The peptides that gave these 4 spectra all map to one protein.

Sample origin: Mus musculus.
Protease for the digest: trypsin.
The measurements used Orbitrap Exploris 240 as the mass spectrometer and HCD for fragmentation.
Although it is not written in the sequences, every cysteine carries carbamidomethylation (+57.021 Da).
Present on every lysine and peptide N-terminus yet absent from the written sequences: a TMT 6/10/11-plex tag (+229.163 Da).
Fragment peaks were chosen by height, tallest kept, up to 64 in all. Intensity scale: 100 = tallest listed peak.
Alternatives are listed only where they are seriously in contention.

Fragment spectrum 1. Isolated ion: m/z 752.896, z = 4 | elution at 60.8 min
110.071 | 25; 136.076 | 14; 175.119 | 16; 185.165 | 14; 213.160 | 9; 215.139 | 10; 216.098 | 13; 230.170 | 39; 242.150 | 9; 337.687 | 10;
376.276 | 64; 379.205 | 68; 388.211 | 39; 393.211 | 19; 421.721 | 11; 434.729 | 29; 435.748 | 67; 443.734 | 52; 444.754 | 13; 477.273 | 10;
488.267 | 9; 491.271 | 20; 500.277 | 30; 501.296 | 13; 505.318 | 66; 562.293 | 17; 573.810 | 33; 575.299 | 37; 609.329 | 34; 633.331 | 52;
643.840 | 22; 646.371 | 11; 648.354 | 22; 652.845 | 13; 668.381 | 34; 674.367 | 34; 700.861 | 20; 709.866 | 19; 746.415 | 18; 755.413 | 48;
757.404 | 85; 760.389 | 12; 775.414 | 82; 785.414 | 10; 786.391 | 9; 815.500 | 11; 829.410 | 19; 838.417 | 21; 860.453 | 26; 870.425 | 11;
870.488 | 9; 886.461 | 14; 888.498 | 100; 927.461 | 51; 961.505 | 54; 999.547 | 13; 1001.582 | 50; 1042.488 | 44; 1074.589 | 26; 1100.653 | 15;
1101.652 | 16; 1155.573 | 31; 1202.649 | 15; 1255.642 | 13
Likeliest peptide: FAAEHTIFASNTSSLQITNIANATTR
Reliability: confident, 99%
Annotation:
110.071  imm(H)
175.119  y1+
230.170  intact tag
393.211  b5++
434.729  b6-H2O++
443.734  b6++
491.271  b7-H2O++
500.277  b7++
562.293  y5+
573.810  b8++
609.329  b9++
633.331  y6+
643.840  b10-H2O++
648.354  b4+
652.845  b10++
700.861  b11-H2O++
709.866  b11++
746.415  y7+
760.389  b12++
785.414  b5+
838.417  b14-H2O++
860.453  y8+
886.461  b6+
961.505  y9+
999.547  b7+
1074.589  y10+
1202.649  y11+

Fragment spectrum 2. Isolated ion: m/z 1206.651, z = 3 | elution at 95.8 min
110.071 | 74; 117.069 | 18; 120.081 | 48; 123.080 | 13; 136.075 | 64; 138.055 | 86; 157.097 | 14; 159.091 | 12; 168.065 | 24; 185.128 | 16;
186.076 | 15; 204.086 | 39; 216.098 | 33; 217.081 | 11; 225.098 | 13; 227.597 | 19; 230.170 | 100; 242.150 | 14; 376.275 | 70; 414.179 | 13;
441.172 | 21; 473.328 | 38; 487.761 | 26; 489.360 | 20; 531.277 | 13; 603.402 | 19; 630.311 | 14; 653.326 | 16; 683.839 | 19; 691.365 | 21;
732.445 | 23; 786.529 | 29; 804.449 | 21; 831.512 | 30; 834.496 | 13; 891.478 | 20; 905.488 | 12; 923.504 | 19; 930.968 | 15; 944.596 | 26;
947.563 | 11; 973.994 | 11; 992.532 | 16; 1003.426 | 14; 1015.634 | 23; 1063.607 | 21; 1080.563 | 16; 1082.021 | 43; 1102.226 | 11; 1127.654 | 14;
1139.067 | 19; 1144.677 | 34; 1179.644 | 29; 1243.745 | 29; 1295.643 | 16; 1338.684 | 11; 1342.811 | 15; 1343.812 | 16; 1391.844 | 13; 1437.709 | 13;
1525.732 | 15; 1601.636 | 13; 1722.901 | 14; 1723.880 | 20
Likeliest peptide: TLSCLSTSTDAASVVHSTDLVVEAIVENLK
Reliability: confident, 99%
Annotation:
110.071  imm(H)
230.170  intact tag
376.275  y1+
441.172  internal-HSTD
489.360  y2+
603.402  y3+
691.365  b4+
732.445  y4+
804.449  b5+
831.512  y5+
891.478  b6+
944.596  y6+
973.994  b17++
992.532  b7+
1015.634  y7+
1082.021  b19++
1127.654  y8-NH3+
1144.677  y8+
1243.745  y9+
1295.643  b10+
1342.811  y10+
1343.812  y10+ iso1
1437.709  b12+

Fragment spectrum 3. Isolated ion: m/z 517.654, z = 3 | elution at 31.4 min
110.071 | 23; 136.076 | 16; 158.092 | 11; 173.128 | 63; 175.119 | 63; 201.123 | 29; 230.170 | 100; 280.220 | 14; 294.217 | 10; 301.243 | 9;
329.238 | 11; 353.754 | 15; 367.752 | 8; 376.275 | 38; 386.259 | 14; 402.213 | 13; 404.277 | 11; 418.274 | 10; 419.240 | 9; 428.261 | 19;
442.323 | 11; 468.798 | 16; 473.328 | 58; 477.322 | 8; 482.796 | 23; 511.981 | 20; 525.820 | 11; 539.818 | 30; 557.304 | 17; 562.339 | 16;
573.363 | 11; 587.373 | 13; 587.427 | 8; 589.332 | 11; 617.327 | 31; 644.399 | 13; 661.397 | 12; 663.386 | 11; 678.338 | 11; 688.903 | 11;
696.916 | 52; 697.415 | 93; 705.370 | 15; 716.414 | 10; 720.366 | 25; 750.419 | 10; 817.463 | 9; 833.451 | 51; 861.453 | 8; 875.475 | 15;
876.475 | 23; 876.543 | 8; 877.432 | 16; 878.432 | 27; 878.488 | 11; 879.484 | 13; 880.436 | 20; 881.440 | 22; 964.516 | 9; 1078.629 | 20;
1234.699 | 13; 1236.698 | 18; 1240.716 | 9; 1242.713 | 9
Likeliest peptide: KFTENPK
Reliability: confident, 99%
Annotation:
230.170  intact tag
294.217  b1++
367.752  b2++
376.275  y1+
418.274  b3++
473.328  y2+
482.796  b4++
511.981  p-NH3+++
539.818  b5++
587.373  y3+
587.427  b1+
716.414  y4+
817.463  y5+
1078.629  b5+

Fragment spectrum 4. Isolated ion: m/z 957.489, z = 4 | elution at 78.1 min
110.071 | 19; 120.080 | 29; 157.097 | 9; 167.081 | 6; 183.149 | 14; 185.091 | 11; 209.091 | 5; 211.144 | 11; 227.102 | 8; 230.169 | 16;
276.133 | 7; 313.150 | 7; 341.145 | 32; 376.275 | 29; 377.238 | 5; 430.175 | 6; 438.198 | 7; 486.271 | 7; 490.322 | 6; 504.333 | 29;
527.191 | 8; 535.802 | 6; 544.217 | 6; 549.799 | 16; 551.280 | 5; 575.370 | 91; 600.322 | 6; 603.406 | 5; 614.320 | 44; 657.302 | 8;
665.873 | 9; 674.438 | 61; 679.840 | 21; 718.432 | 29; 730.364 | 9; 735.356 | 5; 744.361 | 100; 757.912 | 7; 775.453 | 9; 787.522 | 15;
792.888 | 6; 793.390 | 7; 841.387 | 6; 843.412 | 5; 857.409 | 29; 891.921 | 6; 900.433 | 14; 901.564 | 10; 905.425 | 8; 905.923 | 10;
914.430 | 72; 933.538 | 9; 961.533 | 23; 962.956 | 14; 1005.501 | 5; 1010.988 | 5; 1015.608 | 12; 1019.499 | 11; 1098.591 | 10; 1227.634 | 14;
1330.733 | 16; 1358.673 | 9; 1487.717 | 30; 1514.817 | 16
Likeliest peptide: FILDGWHEMEPENPLFQPSPSMNNLVAQK
Reliability: confident, 99%
Annotation:
110.071  imm(H)
120.080  imm(F)
157.097  internal-PS-CO
167.081  internal-PS-H2O
183.149  internal-PL-CO
185.091  internal-PS
209.091  internal-EP-H2O
211.144  internal-PL
227.102  internal-EP
230.169  intact tag
276.133  internal-FQ
313.150  internal-QPS
341.145  internal-PEN
376.275  y1+
377.238  b1+
430.175  internal-PSMN
438.198  internal-PENP
486.271  internal-PLFQ
490.322  b2+
504.333  y2+
527.191  internal-HEME
544.217  internal-PSMNN
549.799  b7++
551.280  internal-PENPL
575.370  y3+
603.406  b3+
614.320  b8++
657.302  internal-PSMNNL
665.873  y10++
674.438  y4+
679.840  b9++
718.432  b4+
735.356  b10-H2O++
744.361  b10++
757.912  y12++
775.453  b5+
787.522  y5+
792.888  b11++
793.390  b11++ iso1
857.409  b12++
901.564  y6+
905.425  b13-H2O++
905.923  b13-NH3++
914.430  b13++
933.538  a6+
961.533  b6+
962.956  b14++
1010.988  b15-NH3++
1015.608  y7+
1019.499  b15++
1098.591  b7+
1227.634  b8+
1330.733  y10+
1358.673  b9+
1487.717  b10+
1514.817  y12+

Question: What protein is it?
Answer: Hydroxyacyl-coenzyme A dehydrogenase, mitochondrial (Hadh, Q61425).

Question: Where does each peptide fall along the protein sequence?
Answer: KFTENPK (81-87), TLSCLSTSTDAASVVHSTDLVVEAIVENLK (96-125), FAAEHTIFASNTSSLQITNIANATTR (137-162), FILDGWHEMEPENPLFQPSPSMNNLVAQK (272-300).

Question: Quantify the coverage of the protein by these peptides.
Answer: 92 out of 314 residues (29%).